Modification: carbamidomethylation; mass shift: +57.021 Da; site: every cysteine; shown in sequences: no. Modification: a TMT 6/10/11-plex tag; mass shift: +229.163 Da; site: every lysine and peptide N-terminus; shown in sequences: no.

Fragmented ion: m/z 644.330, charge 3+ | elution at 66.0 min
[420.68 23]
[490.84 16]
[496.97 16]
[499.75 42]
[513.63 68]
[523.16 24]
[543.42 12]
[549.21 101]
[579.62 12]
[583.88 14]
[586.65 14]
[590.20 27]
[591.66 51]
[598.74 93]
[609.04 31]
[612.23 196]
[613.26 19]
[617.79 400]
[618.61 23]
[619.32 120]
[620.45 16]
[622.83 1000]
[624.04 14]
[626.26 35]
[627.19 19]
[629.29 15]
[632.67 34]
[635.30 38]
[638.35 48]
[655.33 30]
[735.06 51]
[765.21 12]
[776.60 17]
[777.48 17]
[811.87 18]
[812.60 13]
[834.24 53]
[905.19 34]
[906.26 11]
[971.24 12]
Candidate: SGHTNNWAVLVCTSR
Probability: 99%
Molecular formula: C79[13C]4H132N25[15N]O25S; Theoretical neutral mass: 1929.9682 Da; Intensity explained: 27%; Backbone bonds with an ion: 7 of 14; Source protein: GPI-anchor transamidase (Pigk, Q9CXY9); Protein positions: 40-54; Measured neutral mass: 1929.968 Da
Peak identities:
b6++ 420.68
b7++ 513.63
y4 523.16
b8++ 549.21
b9++ 598.74
b4 612.23
b4 isotope 613.26
prec-H2O+++ 638.35
b10++ 655.33
y6 735.06
y7 834.24
y8 905.19
y8 isotope 906.26

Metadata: Biological source: Mus musculus. Proteolysis: trypsin. Fragmentation mode: CID. Expect fragment mass errors of up to 0.5 m/z.